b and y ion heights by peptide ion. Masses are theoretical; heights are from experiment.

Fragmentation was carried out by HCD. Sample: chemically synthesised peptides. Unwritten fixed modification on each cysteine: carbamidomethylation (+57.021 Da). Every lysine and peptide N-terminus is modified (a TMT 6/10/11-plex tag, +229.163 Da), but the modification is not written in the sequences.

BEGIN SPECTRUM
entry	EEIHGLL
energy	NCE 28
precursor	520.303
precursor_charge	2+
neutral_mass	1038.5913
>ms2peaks
	132.1019 : 1 "y1"
	245.1860 : 2 "y2"
	302.2074 : 1 "y3"
	369.7028 : 37 "b4^2"
	398.2136 : 100 "b5^2"
	439.2664 : 4 "y4"
	454.7556 : 33 "b6^2"
	488.2554 : 10 "b2"
	552.3504 : 1 "y5"
	601.3395 : 24 "b3"
	738.3984 : 9 "b4"
	795.4199 : 4 "b5"
END SPECTRUM

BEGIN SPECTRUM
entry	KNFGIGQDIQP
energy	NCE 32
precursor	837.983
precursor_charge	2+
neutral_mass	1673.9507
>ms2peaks
	116.0706 : 2 "y1"
	244.1292 : 2 "y2"
	509.8261 : 5 "b5^2"
	538.3369 : 2 "b6^2"
	587.4281 : 3 "b1"
	602.3661 : 7 "b7^2"
	659.8796 : 100 "b8^2"
	701.4710 : 2 "b2"
	716.4216 : 34 "b9^2"
	780.4509 : 55 "b10^2"
	848.5394 : 1 "b3"
	905.5609 : 2 "b4"
	1018.6450 : 3 "b5"
	1075.6664 : 1 "b6"
	1203.7250 : 1 "b7"
	1318.7520 : 7 "b8"
	1431.8361 : 3 "b9"
END SPECTRUM

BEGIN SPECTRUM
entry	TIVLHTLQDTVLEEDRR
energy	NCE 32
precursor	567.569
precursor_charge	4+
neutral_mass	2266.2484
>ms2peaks
	166.1137 : 46 "y2^2"
	175.1190 : 11 "y1"
	223.6271 : 7 "y3^2"
	288.1484 : 7 "y4^2"
	331.2201 : 18 "y2"
	397.2603 : 36 "b5^2"
	444.3019 : 18 "b2"
	447.7841 : 29 "b6^2"
	504.3262 : 4 "b7^2"
	509.2698 : 25 "y8^2"
	537.9410 : 29 "y13^3"
	543.3704 : 54 "b3"
	566.7833 : 11 "y9^2"
	575.2896 : 7 "y4"
	625.8690 : 14 "b9^2"
	630.8126 : 32 "y10^2"
	656.4544 : 75 "b4"
	676.3928 : 7 "b10^2"
	687.3546 : 54 "y11^2"
	737.8784 : 100 "y12^2"
	806.4079 : 21 "y13^2"
	969.0251 : 4 "y16^2"
END SPECTRUM

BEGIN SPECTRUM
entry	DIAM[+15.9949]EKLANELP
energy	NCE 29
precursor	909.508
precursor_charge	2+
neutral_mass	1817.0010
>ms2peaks
	116.0706 : 1 "y1"
	229.1547 : 1 "y2"
	345.1971 : 8 "b1"
	458.2812 : 4 "b2"
	529.3184 : 3 "b3"
	581.8307 : 4 "b6^2"
	638.3728 : 6 "b7^2"
	673.8914 : 8 "b8^2"
	730.9128 : 8 "b9^2"
	795.4341 : 61 "b10^2"
	805.3963 : 1 "b5"
	851.9761 : 100 "b11^2"
	1013.6193 : 2 "y7"
END SPECTRUM

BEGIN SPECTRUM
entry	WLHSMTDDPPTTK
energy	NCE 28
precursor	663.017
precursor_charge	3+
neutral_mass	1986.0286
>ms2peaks
	333.6999 : 7 "b3^2"
	338.2156 : 15 "y4^2"
	376.2757 : 8 "y1"
	377.2159 : 17 "b4^2"
	386.7419 : 100 "y5^2"
	416.2495 : 3 "b1"
	442.7361 : 6 "b5^2"
	444.2554 : 2 "y6^2"
	477.3234 : 9 "y2"
	493.2600 : 7 "b6^2"
	529.3336 : 7 "b2"
	550.7734 : 17 "b7^2"
	578.3711 : 10 "y3"
	608.2869 : 92 "b8^2"
	656.8133 : 19 "b9^2"
	666.3925 : 13 "b3"
	675.4238 : 54 "y4"
	753.4245 : 4 "b4"
	772.4766 : 50 "y5"
	884.4650 : 2 "b5"
	887.5035 : 3 "y6"
	1100.5397 : 3 "b7"
	1103.5781 : 2 "y8"
	1215.5665 : 19 "b8"
END SPECTRUM

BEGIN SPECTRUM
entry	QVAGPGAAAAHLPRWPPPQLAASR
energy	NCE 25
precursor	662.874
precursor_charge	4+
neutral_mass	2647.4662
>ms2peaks
	636.3582 : 100 "b17^3"
	637.3644 : 100 "b12^2"
	688.3833 : 100 "y12^2"
	813.4548 : 50 "y14^2"
	848.9733 : 50 "y15^2"
	884.4919 : 50 "y16^2"
END SPECTRUM